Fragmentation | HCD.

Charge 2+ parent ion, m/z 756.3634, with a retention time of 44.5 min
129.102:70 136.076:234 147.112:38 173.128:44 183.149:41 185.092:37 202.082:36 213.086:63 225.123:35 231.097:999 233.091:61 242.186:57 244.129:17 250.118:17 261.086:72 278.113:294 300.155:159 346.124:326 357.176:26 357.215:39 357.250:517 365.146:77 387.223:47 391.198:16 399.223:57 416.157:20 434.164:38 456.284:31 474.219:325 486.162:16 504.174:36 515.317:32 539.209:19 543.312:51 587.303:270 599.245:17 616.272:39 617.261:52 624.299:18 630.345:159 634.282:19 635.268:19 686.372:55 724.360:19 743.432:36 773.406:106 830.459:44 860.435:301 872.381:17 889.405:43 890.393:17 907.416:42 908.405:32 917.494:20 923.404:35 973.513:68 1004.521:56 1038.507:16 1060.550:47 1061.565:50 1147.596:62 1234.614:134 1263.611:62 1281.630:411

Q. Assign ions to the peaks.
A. [(136.076, "Y immonium"), (202.082, "int. NS"), (213.086, "y2-H2O"), (231.097, "y2"), (242.186, "int. LK"), (244.129, "int. KD"), (250.118, "a2"), (261.086, "b2-NH3"), (278.113, "b2"), (346.124, "y3"), (357.215, "int. LKD"), (365.146, "b3"), (387.223, "int. ISSV"), (434.164, "b4-H2O"), (456.284, "int. VLKD"), (474.219, "y4"), (539.209, "b5"), (587.303, "y5"), (634.282, "b6-H2O"), (635.268, "b6-NH3"), (686.372, "y6"), (773.406, "y7"), (860.435, "y8"), (907.416, "b9-H2O"), (908.405, "b9-NH3"), (973.513, "y9"), (1038.507, "b10"), (1060.550, "y10"), (1234.614, "y12"), (1263.611, "b12-H2O"), (1281.630, "b12")]

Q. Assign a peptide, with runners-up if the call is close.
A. YNSSSISSVLKDPD (secure)

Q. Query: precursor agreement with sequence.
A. Computed m/z 756.3648, giving -1.9 ppm error.

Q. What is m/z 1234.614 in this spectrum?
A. m/z 1234.614 is y12: the last 12 residues (SSSISSVLKDPD), charge 1+.